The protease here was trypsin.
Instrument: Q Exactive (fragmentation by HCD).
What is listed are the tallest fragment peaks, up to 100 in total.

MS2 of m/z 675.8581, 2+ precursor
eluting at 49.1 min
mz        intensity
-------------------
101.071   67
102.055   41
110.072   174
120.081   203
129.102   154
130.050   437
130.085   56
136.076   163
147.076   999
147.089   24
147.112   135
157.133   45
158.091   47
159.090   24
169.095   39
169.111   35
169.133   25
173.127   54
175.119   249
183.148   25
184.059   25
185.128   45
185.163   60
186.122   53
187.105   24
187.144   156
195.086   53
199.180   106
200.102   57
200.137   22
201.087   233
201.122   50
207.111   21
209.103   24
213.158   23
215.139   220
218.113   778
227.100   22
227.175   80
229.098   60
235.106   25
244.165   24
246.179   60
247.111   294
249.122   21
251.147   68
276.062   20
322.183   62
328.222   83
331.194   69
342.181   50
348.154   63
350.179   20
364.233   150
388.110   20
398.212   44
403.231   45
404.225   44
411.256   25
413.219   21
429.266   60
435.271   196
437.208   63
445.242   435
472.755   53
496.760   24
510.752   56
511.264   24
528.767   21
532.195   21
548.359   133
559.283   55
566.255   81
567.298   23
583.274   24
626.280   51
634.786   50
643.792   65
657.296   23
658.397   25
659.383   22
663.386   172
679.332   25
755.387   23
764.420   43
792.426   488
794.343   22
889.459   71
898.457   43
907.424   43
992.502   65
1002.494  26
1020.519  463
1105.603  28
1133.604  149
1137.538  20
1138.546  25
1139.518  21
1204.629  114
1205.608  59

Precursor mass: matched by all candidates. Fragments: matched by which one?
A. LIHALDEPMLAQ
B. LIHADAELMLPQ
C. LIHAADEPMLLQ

A. Matched b and y ions: 15 for A, 5 for B and 5 for C.

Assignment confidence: secure, 99%
Identified fragments: y1 at 147.076; y2 at 218.113; b7 at 792.426; b9 at 1020.519; y1-17 at 130.050; b8(2+) at 445.242; y2-17 at 201.087; b4 at 435.271; immonium H at 110.072; b6 at 663.386; b3 at 364.233; b10 at 1133.604; b5 at 548.359; b11 at 1204.629; a2 at 199.180; b2 at 227.175; y3 at 331.194; immonium Q at 101.071; y2-18 at 200.102; y5 at 559.283; int. AL at 185.128; int. AL-28 at 157.133; immonium E at 102.055; a10 at 1105.603; b9-18 at 1002.494; int. HA at 209.103; b10(2+) at 567.298; int. EP at 227.100; int. PMLA at 413.219